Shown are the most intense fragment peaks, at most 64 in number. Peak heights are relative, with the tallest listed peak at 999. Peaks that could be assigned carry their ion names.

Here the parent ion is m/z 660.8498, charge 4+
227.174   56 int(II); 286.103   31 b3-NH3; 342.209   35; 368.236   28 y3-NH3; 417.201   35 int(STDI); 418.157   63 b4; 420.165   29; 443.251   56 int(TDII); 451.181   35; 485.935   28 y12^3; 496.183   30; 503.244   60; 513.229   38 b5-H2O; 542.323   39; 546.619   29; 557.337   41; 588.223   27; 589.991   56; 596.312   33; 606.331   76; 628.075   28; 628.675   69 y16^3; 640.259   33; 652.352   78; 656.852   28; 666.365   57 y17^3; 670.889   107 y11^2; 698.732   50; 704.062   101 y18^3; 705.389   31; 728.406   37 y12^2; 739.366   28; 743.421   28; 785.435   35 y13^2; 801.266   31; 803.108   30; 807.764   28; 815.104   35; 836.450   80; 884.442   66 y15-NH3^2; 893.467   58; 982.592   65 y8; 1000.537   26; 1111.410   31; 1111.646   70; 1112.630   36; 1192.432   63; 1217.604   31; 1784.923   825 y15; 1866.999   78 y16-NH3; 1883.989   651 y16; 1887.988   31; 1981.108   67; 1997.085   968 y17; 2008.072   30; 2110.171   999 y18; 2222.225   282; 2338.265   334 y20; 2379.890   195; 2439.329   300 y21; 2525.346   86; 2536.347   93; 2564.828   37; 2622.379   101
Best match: NSTDIILVNTNDKTEDRVNLPIR (0.99)
Elemental formula: C111H190N34O40
Calculated mass: 2639.3879 Da
Intensity explained: 69%
Protein: Hypothetical lipoprotein (Fjoh_1435, A5FK08)
Location: 209-231
Precursor neutral mass: 2639.370 Da
Stretches of unproven order: N1-S2, N9-T10, K13-E15, D16-R23

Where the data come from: Source species: Flavobacterium johnsoniae. Proteolysis: trypsin. The mass spectrometer used for acquisition was timsTOF Pro.